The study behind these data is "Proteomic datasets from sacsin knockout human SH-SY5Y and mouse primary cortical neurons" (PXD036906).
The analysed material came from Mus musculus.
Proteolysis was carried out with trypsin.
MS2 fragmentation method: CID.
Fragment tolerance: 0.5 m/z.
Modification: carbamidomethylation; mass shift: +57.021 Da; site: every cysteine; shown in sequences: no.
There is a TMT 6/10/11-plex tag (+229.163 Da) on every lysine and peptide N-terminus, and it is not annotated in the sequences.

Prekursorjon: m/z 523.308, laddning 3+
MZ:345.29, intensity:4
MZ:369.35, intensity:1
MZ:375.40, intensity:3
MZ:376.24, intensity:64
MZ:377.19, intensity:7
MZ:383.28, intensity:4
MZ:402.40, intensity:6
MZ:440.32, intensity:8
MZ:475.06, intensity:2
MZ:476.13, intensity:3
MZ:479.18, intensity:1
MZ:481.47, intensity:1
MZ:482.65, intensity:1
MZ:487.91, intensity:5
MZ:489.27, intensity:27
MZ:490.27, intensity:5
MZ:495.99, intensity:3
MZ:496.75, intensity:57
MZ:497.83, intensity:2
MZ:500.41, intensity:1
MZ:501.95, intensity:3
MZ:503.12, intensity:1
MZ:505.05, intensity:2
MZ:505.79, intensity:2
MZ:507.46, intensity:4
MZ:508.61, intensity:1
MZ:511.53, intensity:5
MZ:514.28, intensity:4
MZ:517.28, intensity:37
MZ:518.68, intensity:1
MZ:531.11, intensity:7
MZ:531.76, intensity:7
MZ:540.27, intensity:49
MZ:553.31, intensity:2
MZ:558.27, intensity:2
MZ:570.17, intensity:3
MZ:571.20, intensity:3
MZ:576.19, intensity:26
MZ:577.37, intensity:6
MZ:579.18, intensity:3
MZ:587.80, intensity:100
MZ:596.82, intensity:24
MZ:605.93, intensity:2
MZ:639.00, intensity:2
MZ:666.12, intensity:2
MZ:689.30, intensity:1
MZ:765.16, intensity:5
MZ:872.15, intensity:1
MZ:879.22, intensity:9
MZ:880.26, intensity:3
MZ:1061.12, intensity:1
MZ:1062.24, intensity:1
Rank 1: SADYVNLSLK (99%)
Calculated mass: 1566.9023 Da
Share of listed intensity explained: 86%
Neutral mass: 1566.902 Da
Assignments:
587.80,b9-H2O++
376.24,y1+
496.75,b7++
540.27,b8++
517.28,precursor-H2O+++
489.27,y2+
576.19,y3+
596.82,b9++
879.22,b6+
440.32,b6++
531.11,b8-H2O++
377.19,y1+ M+1
577.37,y3+ M+1
402.40,y5++
490.27,y2+ M+1
765.16,b5+
383.28,b5++
345.29,y4++
880.26,b6+ M+1
475.06,a3+
558.27,y3-H2O+